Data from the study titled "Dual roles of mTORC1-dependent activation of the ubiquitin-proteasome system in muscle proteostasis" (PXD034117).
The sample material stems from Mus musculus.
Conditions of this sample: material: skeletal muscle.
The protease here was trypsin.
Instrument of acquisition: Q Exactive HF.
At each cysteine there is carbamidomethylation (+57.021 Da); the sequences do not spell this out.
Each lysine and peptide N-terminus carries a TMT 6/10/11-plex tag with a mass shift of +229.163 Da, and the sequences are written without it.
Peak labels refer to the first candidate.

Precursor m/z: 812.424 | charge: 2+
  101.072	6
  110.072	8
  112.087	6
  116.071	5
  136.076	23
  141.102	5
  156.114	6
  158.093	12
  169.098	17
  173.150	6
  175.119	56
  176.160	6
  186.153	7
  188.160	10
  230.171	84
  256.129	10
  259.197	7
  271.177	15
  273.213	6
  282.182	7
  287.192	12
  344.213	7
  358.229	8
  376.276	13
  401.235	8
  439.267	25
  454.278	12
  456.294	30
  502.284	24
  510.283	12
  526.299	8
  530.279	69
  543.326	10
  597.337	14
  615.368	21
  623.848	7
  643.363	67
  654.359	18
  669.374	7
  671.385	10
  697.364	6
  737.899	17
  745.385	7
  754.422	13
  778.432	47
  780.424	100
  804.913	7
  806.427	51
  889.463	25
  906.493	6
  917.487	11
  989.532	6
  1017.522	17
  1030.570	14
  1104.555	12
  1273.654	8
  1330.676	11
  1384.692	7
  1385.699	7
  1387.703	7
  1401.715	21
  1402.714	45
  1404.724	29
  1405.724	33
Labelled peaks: 101.072 Q immonium, 112.087 R-NH3 immonium, 136.076 Y immonium, 158.093 y1-NH3, 175.119 y1, 230.171 intact tag, 256.129 internal-SPA, 259.197 a1, 271.177 y2-NH3, 282.182 internal-PAL, 287.192 b1, 344.213 b2, 401.235 b3, 439.267 y4-NH3, 456.294 y4, 502.284 a4, 526.299 y5-NH3, 530.279 b4, 543.326 y5, 615.368 a5, 643.363 b5, 654.359 y6-NH3, 671.385 y6, 754.422 y7-CH4SO, 778.432 a6, 780.424 parent-CH4SO^2+, 806.427 b6, 889.463 b7-CH4SO, 917.487 y8-CH4SO, 1017.522 b8-CH4SO, 1030.570 y9-CH4SO, 1104.555 b9-CH4SO, 1273.654 y12-CH4SO
Peptide call: GGGELYM(ox)QSPALR, confident
Molecular formula: C67[13C]4H115N18[15N]O22S | Calculated monoisotopic mass: 1622.8289 Da | Intensity explained: 70% | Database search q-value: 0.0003 | Protein: Obscurin (Obscn, A2AAJ9) | Position in protein: 7142-7154